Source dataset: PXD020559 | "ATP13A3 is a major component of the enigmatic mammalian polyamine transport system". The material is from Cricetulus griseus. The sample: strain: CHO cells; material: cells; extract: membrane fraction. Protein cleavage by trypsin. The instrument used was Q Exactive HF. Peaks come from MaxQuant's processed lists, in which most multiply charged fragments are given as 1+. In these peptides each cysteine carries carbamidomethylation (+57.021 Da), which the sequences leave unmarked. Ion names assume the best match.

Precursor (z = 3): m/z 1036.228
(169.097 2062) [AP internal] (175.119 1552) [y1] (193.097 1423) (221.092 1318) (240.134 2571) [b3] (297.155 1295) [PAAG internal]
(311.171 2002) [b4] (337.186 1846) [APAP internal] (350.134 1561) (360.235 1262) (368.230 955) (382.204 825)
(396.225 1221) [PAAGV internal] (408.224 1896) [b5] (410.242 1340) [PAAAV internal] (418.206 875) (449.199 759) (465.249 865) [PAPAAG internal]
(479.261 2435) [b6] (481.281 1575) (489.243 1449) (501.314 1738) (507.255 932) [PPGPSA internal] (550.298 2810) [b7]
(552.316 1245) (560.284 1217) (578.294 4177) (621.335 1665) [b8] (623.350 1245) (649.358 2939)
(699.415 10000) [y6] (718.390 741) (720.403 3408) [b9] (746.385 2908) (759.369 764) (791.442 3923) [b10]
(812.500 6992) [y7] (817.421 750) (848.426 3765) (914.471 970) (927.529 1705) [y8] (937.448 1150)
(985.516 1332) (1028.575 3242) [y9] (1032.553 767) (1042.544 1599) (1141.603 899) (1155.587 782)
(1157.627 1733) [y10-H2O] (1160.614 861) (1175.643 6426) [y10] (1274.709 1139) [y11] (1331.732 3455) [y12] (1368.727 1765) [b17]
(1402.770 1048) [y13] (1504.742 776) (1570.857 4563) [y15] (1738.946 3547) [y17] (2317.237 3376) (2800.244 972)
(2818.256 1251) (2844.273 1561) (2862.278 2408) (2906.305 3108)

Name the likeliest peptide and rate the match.
AAPAPAAAVAPPGPSAAPAPAAGVFTDIPISNIR (confidence 99%)

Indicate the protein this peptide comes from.
Acetyltransferase component of pyruvate dehydrogenase complex (Dlat, G3H2H5), residues 395 to 428.

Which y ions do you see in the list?
y1, y6, y7, y8, y9, y10, y11, y12, y13, y15 and y17.

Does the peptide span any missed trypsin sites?
None.